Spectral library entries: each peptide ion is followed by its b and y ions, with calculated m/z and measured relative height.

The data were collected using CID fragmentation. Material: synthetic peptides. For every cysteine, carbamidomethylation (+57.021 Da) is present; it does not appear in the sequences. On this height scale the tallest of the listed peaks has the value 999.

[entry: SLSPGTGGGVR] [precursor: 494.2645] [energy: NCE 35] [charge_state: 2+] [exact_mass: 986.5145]
201.1234(190) <b2>
288.1554(300) <b3>
350.6905(589) <y8^2+>
385.2082(230) <b4>
388.2303(10) <y4>
394.2065(999) <y9^2+>
445.2518(50) <y5>
543.2773(20) <b6>
546.2994(30) <y6>
603.3209(30) <y7>
700.3737(679) <y8>
787.4057(410) <y9>
813.4101(10) <b10>

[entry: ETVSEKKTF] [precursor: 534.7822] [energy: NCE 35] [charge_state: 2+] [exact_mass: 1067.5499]
166.0863(138) <y1>
231.0975(138) <b2>
267.1339(584) <y2>
330.1660(74) <b3>
370.2029(298) <y6^2+>
395.2289(234) <y3>
401.7189(53) <b7^2+>
417.1980(32) <b4>
419.7371(935) <y7^2+>
452.2427(999) <b8^2+>
470.2609(691) <y8^2+>
523.3239(489) <y4>
546.2406(53) <b5>
652.3665(234) <y5>
674.3356(42) <b6>
739.3985(999) <y6>
802.4305(819) <b7>
838.4669(457) <y7>
903.4782(138) <b8>

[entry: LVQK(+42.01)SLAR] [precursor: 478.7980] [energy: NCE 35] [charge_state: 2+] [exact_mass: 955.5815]
175.1190(60) <y1>
213.1598(180) <b2>
246.1561(180) <y2>
341.2183(110) <b3>
359.2401(60) <y3>
372.7218(999) <y6^2+>
422.2560(120) <y7^2+>
446.2722(220) <y4>
511.3239(110) <b4>
598.3559(40) <b5>
616.3777(300) <y5>
711.4399(80) <b6>
744.4363(749) <y6>
782.4771(80) <b7>

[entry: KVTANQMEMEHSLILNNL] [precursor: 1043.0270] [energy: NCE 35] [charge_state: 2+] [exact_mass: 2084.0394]
360.1878(46) <y3>
400.2554(23) <b4>
473.2718(105) <y4>
514.2984(23) <b5>
517.2439(12) <b9^2+>
581.7652(12) <b10^2+>
586.3559(93) <y5>
642.3569(70) <b6>
650.2947(46) <b11^2+>
656.8319(23) <y11^2+>
693.8107(105) <b12^2+>
699.4399(58) <y6>
722.3522(12) <y12^2+>
750.3527(349) <b13^2+>
773.3975(116) <b7>
786.4720(46) <y7>
806.8947(767) <b14^2+>
843.4029(23) <y14^2+>
863.4368(813) <b15^2+>
878.9214(35) <y15^2+>
902.4400(209) <b8>
920.4582(929) <b16^2+>
923.5309(256) <y8>
929.4453(81) <y16^2+>
977.4797(999) <b17^2+>
978.9795(163) <y17^2+>
1033.4805(325) <b9>
1052.5735(35) <y9>
1162.5231(267) <b10>
1183.6140(139) <y10>
1299.5820(395) <b11>
1312.6566(558) <y11>
1386.6140(209) <b12>
1443.6970(105) <y12>
1499.6981(337) <b13>
1571.7556(23) <y13>
1612.7822(651) <b14>
1685.7986(46) <y14>
1725.8662(139) <b15>
1756.8357(46) <y15>
1857.8833(35) <y16>

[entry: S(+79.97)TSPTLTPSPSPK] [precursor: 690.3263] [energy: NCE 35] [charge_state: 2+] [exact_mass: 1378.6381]
244.1656(30) <y2>
269.0533(100) <b2>
356.0854(50) <b3>
357.1951(10) <y7^2+>
428.2504(60) <y4>
453.1381(10) <b4>
512.7873(210) <y10^2+>
515.2824(20) <y5>
554.1858(30) <b5>
556.3033(160) <y11^2+>
606.8271(20) <y12^2+>
612.3351(569) <y6>
667.2698(390) <b6>
713.3828(999) <y7>
768.3175(100) <b7>
826.4669(70) <y8>
927.5146(20) <y9>
952.4023(20) <b9>
1024.5674(350) <y10>
1111.5994(10) <y11>
1136.4871(30) <b11>

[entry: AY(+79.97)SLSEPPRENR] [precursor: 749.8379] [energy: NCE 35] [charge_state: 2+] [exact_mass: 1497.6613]
289.1619(120) <y2>
315.0740(50) <b2>
384.7092(450) <y6^2+>
402.1061(70) <b3>
418.2045(50) <y3>
449.2305(70) <y7^2+>
492.7465(170) <y8^2+>
515.1901(70) <b4>
541.2393(10) <b9^2+>
549.2885(100) <y9^2+>
574.3056(30) <y4>
592.8046(240) <y10^2+>
602.2222(30) <b5>
671.3583(70) <y5>
714.3194(60) <y11^2+>
731.2648(270) <b6>
768.4111(999) <y6>
828.3175(10) <b7>
897.4537(60) <y7>
984.4857(20) <y8>
1081.4714(50) <b9>
1210.5140(150) <b10>
1324.5569(40) <b11>

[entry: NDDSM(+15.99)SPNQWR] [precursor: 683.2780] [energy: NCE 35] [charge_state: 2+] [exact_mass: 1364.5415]
230.0771(90) <b2>
345.1041(80) <b3>
350.6799(20) <y5^2+>
361.1983(599) <y2>
432.1361(100) <b4>
467.7136(30) <y7^2+>
489.2568(160) <y3>
511.2296(50) <y8^2+>
568.7431(140) <y9^2+>
579.1715(240) <b5>
603.2997(90) <y4>
626.2566(70) <y10^2+>
666.2036(569) <b6>
700.3525(989) <y5>
763.2563(20) <b7>
787.3846(999) <y6>
877.2993(70) <b8>
934.4200(220) <y7>
1005.3578(280) <b9>
1021.4520(290) <y8>
1136.4789(190) <y9>
1191.4371(140) <b10>

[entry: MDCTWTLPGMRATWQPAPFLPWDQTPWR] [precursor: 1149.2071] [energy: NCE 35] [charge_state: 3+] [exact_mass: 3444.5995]
458.2510(20) <y3>
543.2618(20) <y8^2+>
559.2987(10) <y4>
687.3573(60) <y5>
694.2324(10) <b5>
721.8644(130) <y11^2+>
757.3830(10) <y12^2+>
761.3360(10) <b13^2+>
795.2800(20) <b6>
802.3842(30) <y6>
805.9094(160) <y13^2+>
854.3757(20) <b14^2+>
869.9387(40) <y14^2+>
908.3641(50) <b7>
918.4049(50) <b15^2+>
962.9783(10) <y15^2+>
966.9313(20) <b16^2+>
988.4636(30) <y7>
1002.4499(110) <b17^2+>
1013.5021(10) <y16^2+>
1085.5164(430) <y8>
1124.5105(50) <b19^2+>
1127.0713(60) <y18^2+>
1181.0525(90) <b20^2+>
1192.5914(20) <y19^2+>
1193.4788(20) <b10>
1198.6003(60) <y9>
1221.1022(30) <y20^2+>
1269.6287(999) <y21^2+>
1326.1707(140) <y22^2+>
1345.6688(10) <y10>
1349.5800(20) <b11>
1376.6945(210) <y23^2+>
1420.6171(10) <b12>
1442.7216(230) <y11>
1444.1613(130) <b24^2+>
1469.7341(70) <y24^2+>
1513.7587(20) <y12>
1521.6647(30) <b13>
1610.8114(120) <y13>
1707.7440(20) <b14>
1835.8026(70) <b15>